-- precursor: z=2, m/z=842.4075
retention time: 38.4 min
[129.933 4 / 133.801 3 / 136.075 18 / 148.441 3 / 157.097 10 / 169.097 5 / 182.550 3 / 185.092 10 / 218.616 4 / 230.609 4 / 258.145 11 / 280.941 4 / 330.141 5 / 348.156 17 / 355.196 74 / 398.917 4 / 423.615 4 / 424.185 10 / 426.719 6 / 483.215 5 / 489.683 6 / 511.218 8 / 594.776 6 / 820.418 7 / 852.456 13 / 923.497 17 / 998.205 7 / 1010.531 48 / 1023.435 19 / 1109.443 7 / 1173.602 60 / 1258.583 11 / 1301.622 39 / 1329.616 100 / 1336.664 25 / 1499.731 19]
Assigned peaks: y3 +PAA (258.145); y4 +P (355.196); y10 (852.456); y11 +A (923.497); y12 +S (1010.531); y13 +Y (1173.602); y14 +Y (1336.664); y15 +Y (1499.731); b2 +SP (185.092); b3 +Y (348.156); b4 +Y (511.218); b12 (1258.583); b13 +A (1329.616); b3-H2O (330.141); a2 (157.097); a13 (1301.622); int(AP) (169.097); int(PYY) (424.185); imm(Y) (136.075)
Proposed sequence: SPYYYSAAARGAAPPAA (prob. 99%)
PTMs: none
Molecular formula: C77H110N20O23
Error: -2.9 ppm
Protein match: Paired box protein Pax-5 (PAX5, Q02548)
Protein's organism: Homo sapiens

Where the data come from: The specimen is from Homo sapiens. Cryomilled cell lysis, HLA-I immunoaffinity purification with W6/32, acid elution, RP-HPLC fractionation pooled into 9 pools, iRT peptides spiked; DDA LC-MS/MS on Q Exactive Plus. Undigested sample; no protease applied.